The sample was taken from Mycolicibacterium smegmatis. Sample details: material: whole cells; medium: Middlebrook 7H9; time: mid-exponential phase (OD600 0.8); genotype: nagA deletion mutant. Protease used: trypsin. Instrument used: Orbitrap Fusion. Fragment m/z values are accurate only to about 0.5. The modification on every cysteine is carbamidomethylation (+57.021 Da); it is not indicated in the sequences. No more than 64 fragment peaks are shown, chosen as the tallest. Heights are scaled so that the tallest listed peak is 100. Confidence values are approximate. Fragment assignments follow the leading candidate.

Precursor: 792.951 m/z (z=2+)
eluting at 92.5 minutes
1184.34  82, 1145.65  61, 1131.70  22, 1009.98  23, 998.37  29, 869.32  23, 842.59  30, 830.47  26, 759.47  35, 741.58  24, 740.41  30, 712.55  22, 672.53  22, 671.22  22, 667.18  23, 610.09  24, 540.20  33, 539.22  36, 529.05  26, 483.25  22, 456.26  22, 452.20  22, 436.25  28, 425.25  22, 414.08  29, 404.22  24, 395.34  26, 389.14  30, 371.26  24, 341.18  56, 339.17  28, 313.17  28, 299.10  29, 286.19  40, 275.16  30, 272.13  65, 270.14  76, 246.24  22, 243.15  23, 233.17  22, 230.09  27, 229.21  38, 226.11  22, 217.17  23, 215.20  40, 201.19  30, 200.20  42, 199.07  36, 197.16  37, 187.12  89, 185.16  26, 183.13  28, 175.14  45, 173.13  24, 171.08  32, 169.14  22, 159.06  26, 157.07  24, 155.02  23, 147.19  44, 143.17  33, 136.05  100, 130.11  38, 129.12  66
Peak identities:
175.14: y1
272.13: y2
759.47: y7
830.47: y8
1145.65: y11
171.08: b2
270.14: b3
341.18: b4
157.07: y1-H2O
143.17: a2
313.17: a4
Interpretation: GLVAVSDLASSSLLPR 0.99
PTMs: none
Chemical formula: C69H121N19O23
Monoisotopic mass: 1583.8883 Da
Explained intensity: 22%
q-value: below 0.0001
Protein match: Glutamine--fructose-6-phosphate aminotransferase [isomerizing] (MSMEI_5185, I7GF67)
Residues: 64-79
Neutral mass: 1583.887 Da
Residues whose order the peaks leave open: G1-L2, S6-L8, S10-L14